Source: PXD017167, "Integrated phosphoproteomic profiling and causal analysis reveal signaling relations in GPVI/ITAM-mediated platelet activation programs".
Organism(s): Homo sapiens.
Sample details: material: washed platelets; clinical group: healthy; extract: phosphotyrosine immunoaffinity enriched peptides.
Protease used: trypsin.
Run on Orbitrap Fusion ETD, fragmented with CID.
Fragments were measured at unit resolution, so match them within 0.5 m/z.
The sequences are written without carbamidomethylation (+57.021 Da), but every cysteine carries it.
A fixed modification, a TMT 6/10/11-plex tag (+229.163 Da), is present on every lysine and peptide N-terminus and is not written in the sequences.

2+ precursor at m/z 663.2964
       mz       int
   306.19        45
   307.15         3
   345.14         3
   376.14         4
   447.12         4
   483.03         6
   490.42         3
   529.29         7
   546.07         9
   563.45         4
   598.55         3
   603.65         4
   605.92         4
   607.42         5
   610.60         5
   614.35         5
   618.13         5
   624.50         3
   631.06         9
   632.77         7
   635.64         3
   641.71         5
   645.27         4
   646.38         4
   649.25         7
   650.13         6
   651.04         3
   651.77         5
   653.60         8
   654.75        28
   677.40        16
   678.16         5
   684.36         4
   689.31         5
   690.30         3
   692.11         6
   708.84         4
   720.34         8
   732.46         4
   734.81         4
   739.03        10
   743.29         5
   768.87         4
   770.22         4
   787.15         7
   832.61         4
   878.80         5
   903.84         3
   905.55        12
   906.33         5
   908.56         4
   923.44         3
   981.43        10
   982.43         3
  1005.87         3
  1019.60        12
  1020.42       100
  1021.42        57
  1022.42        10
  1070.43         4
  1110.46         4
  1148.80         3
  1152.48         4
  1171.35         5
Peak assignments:
* 306.19 = y2
* 981.43 = y8
* 345.14 = b1
* 546.07 = b3
* 677.40 = b4
* 905.55 = b6
* 1020.42 = b7
* 529.29 = b3-17
* 982.43 = y8+i
* 1021.42 = b7+i
Possible peptides:
1) DSNMPMDMR: good, 90%
Modifications: only the fixed ones
Calculated mass: 1324.5777 Da
Error: +0.4 ppm
Intensity explained: 47%
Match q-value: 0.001
Taxon: Homo sapiens
Stretches of unproven order: S2-N3, P5-M6, M8-R9